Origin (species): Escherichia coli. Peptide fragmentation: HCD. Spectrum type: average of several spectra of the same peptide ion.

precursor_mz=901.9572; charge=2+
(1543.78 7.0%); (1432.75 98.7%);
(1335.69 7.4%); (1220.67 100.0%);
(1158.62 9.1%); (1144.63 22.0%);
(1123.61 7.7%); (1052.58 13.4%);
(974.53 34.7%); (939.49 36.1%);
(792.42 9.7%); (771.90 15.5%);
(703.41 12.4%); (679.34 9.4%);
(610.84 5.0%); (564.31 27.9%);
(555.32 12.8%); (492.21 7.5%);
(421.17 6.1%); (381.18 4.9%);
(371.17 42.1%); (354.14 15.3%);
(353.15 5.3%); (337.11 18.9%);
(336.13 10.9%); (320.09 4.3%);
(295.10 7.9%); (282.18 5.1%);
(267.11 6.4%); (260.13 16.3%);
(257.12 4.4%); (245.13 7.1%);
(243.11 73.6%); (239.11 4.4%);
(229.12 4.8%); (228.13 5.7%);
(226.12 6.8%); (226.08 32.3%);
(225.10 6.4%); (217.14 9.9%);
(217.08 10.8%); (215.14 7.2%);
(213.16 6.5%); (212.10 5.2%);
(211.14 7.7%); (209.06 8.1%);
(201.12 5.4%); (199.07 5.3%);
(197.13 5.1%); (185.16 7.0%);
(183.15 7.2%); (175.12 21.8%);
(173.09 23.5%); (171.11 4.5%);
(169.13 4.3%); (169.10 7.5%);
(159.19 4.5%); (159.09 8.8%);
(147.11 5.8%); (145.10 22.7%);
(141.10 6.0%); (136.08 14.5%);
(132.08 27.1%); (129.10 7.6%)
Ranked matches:
* NQQPDPAIFLDFLER: 0.99
Mods: none | Explained intensity: 60% | Bond coverage: 11 of 14 | Residues the ladder does not order: N1-Q2, F12-E14
Fragment ions: PA-CO internal 141.10 | PA internal 169.10 | y1 175.12 | LD-CO internal 201.12 | b2-H2O 225.10 | b2-NH3 226.08 | QP internal 226.12 | LD internal 229.12 | b2 243.11 | QQ internal 257.12 | PAI internal 282.18 | b3-H2O 353.15 | b3-NH3 354.14 | b3 371.17 | PDPA internal 381.18 | y4 564.31 | y10++ 610.84 | y5 679.34 | y13-H2O++ 771.90 | y6 792.42 | y7 939.49 | y8 1052.58 | y9 1123.61 | y10 1220.67 | y11 1335.69 | y12 1432.75 | y13-NH3 1543.78